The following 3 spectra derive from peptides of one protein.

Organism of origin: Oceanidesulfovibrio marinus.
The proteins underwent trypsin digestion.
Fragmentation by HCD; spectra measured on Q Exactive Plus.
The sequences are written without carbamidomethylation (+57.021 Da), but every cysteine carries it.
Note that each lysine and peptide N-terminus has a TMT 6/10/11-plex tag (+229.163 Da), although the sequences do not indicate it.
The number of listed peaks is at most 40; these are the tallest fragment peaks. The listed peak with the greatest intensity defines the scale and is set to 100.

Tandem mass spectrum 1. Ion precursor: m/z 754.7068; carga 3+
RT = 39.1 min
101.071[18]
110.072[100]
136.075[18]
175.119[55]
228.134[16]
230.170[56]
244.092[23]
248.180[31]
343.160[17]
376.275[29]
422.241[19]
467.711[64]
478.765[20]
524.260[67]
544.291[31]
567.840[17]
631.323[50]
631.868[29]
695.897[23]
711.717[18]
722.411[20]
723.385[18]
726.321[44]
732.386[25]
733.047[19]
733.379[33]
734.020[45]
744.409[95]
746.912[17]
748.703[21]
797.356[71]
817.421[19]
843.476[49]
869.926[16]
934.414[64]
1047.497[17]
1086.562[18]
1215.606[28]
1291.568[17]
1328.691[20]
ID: QADSIVQDELHASDWYR (high)
Assigned peaks:
101.071	Q immonium
110.072	H immonium
136.075	Y immonium
175.119	y1
228.134	internal-VQ
230.170	tag ion
244.092	internal-QD
343.160	internal-VQD
467.711	y7²⁺
524.260	y3
544.291	b3
631.323	b4
726.321	y5
733.379	b11²⁺
744.409	b5
748.703	parent-H2O³⁺
797.356	y6
843.476	b6
869.926	b14²⁺
934.414	y7
1047.497	y8
1086.562	b8
1215.606	b9
1291.568	y10
1328.691	b10

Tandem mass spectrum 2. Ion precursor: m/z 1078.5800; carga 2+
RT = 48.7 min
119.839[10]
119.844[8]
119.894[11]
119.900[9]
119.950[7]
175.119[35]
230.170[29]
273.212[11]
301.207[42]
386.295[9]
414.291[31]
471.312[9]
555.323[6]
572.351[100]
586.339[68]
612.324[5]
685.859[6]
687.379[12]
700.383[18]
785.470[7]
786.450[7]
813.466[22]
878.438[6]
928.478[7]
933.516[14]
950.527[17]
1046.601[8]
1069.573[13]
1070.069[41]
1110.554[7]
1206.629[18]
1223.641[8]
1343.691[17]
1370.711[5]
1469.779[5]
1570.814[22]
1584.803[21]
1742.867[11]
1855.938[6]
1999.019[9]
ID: AIGDNLHCIFVDNGLLR (high)
Assigned peaks:
175.119	y1
230.170	tag ion
273.212	a1
301.207	b1
386.295	a2
414.291	b2
471.312	b3
555.323	y5-NH3
572.351	y5
586.339	b4
612.324	b9²⁺
685.859	b10²⁺
687.379	y6
700.383	b5
785.470	a6
786.450	y7
813.466	b6
878.438	b14²⁺
928.478	y16²⁺
933.516	y8
950.527	b7
1046.601	y9
1069.573	parent-H2O²⁺
1070.069	parent-NH3²⁺
1110.554	b8
1206.629	y10
1223.641	b9
1343.691	y11
1370.711	b10
1469.779	b11
1570.814	y13
1584.803	b12
1742.867	y15
1855.938	y16

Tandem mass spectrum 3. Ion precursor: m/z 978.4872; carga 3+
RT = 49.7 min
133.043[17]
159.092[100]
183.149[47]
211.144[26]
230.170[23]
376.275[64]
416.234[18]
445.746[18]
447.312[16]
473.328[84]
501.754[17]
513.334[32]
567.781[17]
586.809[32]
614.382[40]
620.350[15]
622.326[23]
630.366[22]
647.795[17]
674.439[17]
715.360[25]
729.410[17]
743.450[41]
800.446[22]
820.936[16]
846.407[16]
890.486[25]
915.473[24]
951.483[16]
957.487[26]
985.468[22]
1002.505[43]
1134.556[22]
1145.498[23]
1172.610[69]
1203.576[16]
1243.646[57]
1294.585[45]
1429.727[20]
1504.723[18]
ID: ADLTLM(ox)EDCPLWAGLSDADTHK (high)
Assigned peaks:
133.043	C(cam) immonium
159.092	W immonium
183.149	internal-PL-CO
211.144	internal-PL
230.170	tag ion
376.275	y1
416.234	b2
501.754	y7²⁺
513.334	y2
586.809	y9²⁺
614.382	y3
622.326	y10²⁺
630.366	b4
715.360	y11²⁺
729.410	y4
743.450	b5
800.446	y5
890.486	b6
915.473	y6
1002.505	y7
1134.556	b8
1172.610	y9
1243.646	y10
1294.585	b9
1429.727	y11
1504.723	b11

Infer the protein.
GMP synthase [glutamine-hydrolyzing] (guaA, A0A6M4X9F0).

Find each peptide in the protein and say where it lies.
ADLTLMEDCPLWAGLSDADTHK (108-129), AIGDNLHCIFVDNGLLR (241-257), QADSIVQDELHASDWYR (416-432).

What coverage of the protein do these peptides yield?
56 of 515 residues, which is 11%.